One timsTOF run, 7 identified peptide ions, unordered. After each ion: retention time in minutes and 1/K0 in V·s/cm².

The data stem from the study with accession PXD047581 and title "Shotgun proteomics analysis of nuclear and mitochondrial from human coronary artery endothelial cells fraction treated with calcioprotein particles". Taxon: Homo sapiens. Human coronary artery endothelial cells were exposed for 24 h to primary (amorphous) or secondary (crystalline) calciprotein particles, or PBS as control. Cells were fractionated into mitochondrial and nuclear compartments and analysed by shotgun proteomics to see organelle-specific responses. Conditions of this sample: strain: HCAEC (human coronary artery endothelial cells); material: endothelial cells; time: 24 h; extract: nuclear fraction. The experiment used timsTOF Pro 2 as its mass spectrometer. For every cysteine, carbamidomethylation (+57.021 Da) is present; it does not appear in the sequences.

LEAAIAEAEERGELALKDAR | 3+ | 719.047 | 32.3 min | 0.991
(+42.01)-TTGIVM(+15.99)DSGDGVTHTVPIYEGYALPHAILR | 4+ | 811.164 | 37.9 min | 1.077
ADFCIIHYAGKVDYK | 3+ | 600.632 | 27.4 min | 0.884
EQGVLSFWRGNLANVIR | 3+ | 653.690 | 45.2 min | 0.895
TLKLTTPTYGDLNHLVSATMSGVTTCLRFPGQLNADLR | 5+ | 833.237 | 51.0 min | 1.053
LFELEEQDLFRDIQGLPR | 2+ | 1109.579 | 49.8 min | 1.261
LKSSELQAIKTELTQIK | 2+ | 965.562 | 31.7 min | 1.242